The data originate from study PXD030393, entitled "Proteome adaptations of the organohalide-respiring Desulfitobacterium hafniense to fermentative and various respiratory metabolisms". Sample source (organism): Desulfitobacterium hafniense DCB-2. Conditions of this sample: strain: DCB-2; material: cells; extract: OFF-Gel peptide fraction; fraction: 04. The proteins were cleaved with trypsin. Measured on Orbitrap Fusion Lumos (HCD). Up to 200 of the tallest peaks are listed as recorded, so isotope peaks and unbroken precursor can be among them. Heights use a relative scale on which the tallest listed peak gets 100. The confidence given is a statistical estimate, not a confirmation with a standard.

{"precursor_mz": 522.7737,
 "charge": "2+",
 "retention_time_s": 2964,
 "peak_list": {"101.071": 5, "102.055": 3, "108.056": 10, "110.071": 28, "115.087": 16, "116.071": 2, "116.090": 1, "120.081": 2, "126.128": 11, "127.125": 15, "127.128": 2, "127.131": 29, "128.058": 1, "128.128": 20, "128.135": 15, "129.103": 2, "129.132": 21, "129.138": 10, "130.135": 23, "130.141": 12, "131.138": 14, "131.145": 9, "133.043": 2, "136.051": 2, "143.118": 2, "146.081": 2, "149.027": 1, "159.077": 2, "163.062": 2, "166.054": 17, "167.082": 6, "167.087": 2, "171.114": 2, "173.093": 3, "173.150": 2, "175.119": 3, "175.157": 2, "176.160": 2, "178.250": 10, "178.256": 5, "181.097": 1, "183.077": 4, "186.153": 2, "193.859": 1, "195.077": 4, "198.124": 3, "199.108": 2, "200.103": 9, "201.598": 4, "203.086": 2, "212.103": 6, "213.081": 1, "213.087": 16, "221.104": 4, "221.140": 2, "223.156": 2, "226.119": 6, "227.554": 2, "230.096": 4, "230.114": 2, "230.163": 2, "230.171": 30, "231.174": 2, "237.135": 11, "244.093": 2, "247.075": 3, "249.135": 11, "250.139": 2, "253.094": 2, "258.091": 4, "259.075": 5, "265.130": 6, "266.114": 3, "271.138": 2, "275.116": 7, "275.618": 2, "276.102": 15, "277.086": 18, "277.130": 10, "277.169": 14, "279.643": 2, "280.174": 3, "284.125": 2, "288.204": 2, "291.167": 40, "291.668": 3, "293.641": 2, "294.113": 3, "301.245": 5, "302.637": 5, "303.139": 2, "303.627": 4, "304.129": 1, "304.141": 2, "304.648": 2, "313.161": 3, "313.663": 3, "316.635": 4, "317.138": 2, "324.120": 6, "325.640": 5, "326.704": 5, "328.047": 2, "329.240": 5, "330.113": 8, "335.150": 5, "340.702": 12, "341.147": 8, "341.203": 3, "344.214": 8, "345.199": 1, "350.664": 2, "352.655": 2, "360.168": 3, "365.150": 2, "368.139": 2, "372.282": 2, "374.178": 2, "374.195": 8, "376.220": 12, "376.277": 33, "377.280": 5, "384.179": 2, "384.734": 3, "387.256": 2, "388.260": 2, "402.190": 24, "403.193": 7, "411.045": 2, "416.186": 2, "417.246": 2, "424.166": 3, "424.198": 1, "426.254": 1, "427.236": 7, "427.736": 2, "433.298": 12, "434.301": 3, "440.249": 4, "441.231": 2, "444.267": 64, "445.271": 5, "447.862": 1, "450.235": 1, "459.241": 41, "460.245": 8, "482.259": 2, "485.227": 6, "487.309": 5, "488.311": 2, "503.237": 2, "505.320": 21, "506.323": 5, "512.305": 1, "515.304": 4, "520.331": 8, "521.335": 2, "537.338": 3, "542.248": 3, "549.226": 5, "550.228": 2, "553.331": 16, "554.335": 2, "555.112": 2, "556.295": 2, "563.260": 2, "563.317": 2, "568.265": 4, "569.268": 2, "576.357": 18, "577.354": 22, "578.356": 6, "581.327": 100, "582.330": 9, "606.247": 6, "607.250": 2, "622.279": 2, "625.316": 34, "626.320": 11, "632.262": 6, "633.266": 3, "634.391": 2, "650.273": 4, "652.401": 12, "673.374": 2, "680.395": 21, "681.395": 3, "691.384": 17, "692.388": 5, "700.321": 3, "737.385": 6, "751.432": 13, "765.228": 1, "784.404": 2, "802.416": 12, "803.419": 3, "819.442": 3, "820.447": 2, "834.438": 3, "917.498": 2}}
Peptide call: (tmt)-VDHVAQM(ox)
Confidence: 98%
Other possibilities: nothing close
Formula: C41[13C]4H74N11[15N]O14S | Theoretical neutral mass: 1043.5273 Da | Explained intensity: 42% | Backbone bonds with an ion: 6 of 6 | Protein: Uncharacterized protein (Dhaf_2700, B8FWB4) | Species: Desulfitobacterium hafniense | Neutral mass: 1043.533 Da
Interpreted peaks:
mz,ion
581.327,b3
444.267,b2
230.171,cleaved tag
127.131,reporter ion
110.071,imm H
130.135,reporter ion
680.395,b4
129.132,reporter ion
128.128,reporter ion
277.086,y2-NH3
166.054,y1
553.331,a3
276.102,y2-H2O
128.135,reporter ion
127.125,reporter ion
131.138,reporter ion
751.432,b5
376.220,b5^2
130.141,reporter ion
340.702,b4^2
652.401,a4
126.128,reporter ion
129.138,reporter ion
131.145,reporter ion
582.330,b3 isotope
445.271,b2 isotope
329.240,b1
301.245,a1
101.071,imm Q
440.249,b6^2
294.113,y2
341.203,b4^2 isotope
681.395,b4 isotope
102.055,y1-CH4SO
554.335,a3 isotope
127.128,reporter ion
365.150,y3
563.317,b3-H2O
230.114,y2-CH4SO
231.174,cleaved tag isotope
426.254,b2-H2O